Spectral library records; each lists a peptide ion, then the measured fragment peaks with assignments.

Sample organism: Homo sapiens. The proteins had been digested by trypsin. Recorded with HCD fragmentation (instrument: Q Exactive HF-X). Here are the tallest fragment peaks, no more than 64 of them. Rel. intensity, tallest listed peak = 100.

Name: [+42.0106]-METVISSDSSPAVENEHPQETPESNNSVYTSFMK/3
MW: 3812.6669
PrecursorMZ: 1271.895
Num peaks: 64
278.153 4 y2
303.100 15 b2
312.154 4
360.121 6
376.153 4 a3
386.137 82 b3-H2O
404.148 39 b3
425.220 5 y3
457.211 4
459.191 2
475.221 4 a4
485.205 100 b4-H2O
487.205 7
503.216 56 b4
512.254 11 y4
613.301 12 y5
616.301 30 b5
626.402 4
685.320 3 b6-H2O
703.329 9 b6
752.340 3 y13²⁺
772.351 3 b7-H2O
776.363 17 y6
875.430 3 y7
951.408 3
962.455 3 y8
979.944 2 y17²⁺
980.433 3
1049.464 3
1062.450 3
1076.500 3 y9
1153.456 3
1170.008 4 y20²⁺
1226.018 4 y21-NH3²⁺
1232.534 3
1234.534 8 y21²⁺
1240.499 4
1277.576 6 y11
1284.049 3 y22²⁺
1353.583 5
1354.570 3
1359.622 5 y24-NH3²⁺
1360.093 4
1368.097 24 y24²⁺
1403.600 2
1411.662 7
1412.121 10
1446.629 2 y26-NH3²⁺
1455.129 12 y26²⁺
1503.669 15 y13
1512.646 7 y27²⁺
1547.648 4 y28-NH3²⁺
1556.155 10 y28²⁺
1582.156 3
1590.659 6 y29-H2O²⁺
1599.668 23 y29²⁺
1604.717 5 y14
1647.703 6 y30-NH3²⁺
1656.207 16 y30²⁺
1705.770 2 y31²⁺
1707.721 2
1941.848 2 y17-NH3
1958.882 18 y17
2096.896 3
Probability correct: 99%

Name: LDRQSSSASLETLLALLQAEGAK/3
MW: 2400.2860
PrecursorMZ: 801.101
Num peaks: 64
173.129 33
175.120 21
185.129 16 int(LA)
198.314 16
201.124 27 a2
202.082 17
213.087 19
215.139 15 int(TL)
225.533 17
225.583 15
225.669 18
226.120 18
240.135 21
259.229 17
275.170 17 y3
313.187 26 int(LQA)
352.382 15
352.447 17
404.217 25 y4
419.570 15
420.512 17
426.271 17 int(ALLQ)
446.740 29
475.253 39 y5
507.610 16
586.282 18 y6-NH3
587.789 21 b11²⁺
603.309 38 y6
629.315 55 b12-H2O²⁺
629.809 35 b12-NH3²⁺
638.315 29 b12²⁺
677.336 17
685.848 32 b13-H2O²⁺
694.853 16 b13²⁺
716.395 65 y7
721.856 22
805.451 16 y16-H2O²⁺
829.482 79 y8
830.473 32
845.403 15 b8
849.401 21
849.888 19
862.407 24
898.437 17
899.441 23
899.922 19
900.517 100 y9
932.447 30 b9
933.467 15
941.458 20
949.502 24
950.517 19
992.478 15
1013.594 39 y10
1036.021 16
1045.528 20 b10
1095.604 33
1112.579 19
1113.575 21
1257.600 16 b12-H2O
1275.598 15 b12
1409.806 20
1412.801 16
2032.383 18
Probability correct: 99%

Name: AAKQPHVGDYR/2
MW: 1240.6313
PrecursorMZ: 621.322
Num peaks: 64
95.902 3
96.071 2
102.056 3
110.072 4 imm(H)
115.087 3 a2
126.968 3
129.102 100
143.082 3 b2
147.112 3
156.597 3
175.119 13 y1
175.588 2
185.092 3
195.113 3
198.213 3
200.139 5 int(AK)
212.138 2
221.261 5
222.122 6
235.118 5 int(PH)
239.147 2
240.133 3 b5-NH3²⁺
244.126 3
253.164 2 b3-H2O
257.159 7 int(KQ)
258.793 3
271.176 14 b3
288.203 9
300.701 2
338.182 65 y2
352.172 2
356.189 2
373.681 5 y6²⁺
381.225 11 b4-H2O
382.209 7 b4-NH3
399.235 31 b4
420.038 2
422.205 6 y7²⁺
472.238 2
477.230 7 y8-H2O²⁺
477.727 9 y8-NH3²⁺
506.232 9 int(PHVGD)
510.227 7 y4
515.326 4
550.282 7 y9²⁺
557.303 3
585.804 3 y10²⁺
588.791 13
589.285 7
609.295 4 y5
612.800 5 parent-NH3²⁺
617.272 2
746.344 5 y6
783.356 2
796.323 3
815.388 12
826.386 2 y7-NH3
843.409 77 y7
844.268 2
904.456 10 b9
954.437 5 y8-NH3
971.464 6 y8
1034.966 2
1035.461 3
Probability correct: 99%

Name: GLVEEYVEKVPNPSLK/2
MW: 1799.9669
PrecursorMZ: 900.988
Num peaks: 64
129.102 55 y1-H2O
130.086 14 y1-NH3
132.077 16
136.076 25 imm(Y)
143.118 18 a2
147.113 33 y1
171.113 28 b2
175.119 53
187.108 11
199.180 11
212.102 14 int(PN)
215.138 12
220.722 11
220.745 11
225.159 16
226.082 17
226.118 13
229.117 26 int(VE)
232.140 50
243.108 39
260.196 16 y2
270.180 33 b3
294.148 10
325.149 10
342.176 19
358.160 12 int(VEE)
383.133 20
399.225 15 b4
422.156 11 int(EEY)
444.282 47 y4
528.265 21 b5
612.240 16
637.359 15 y11²⁺
655.378 100 y6
691.325 18 b6
711.314 11
754.452 30 y7
766.397 18 y13²⁺
790.396 14 b7
815.919 12
816.425 16
847.431 18
855.449 14
882.532 21 y8
919.450 24 b8
967.180 15
967.515 22
978.546 25
988.182 13
988.520 19
1011.585 34 y9
1012.575 16
1047.526 11 b9
1053.473 10
1061.515 21
1062.527 28
1066.560 15
1110.657 33 y10
1111.645 22
1146.601 37 b10
1147.587 16
1273.704 23 y11
1357.701 11 b12
1403.729 12
Probability correct: 99%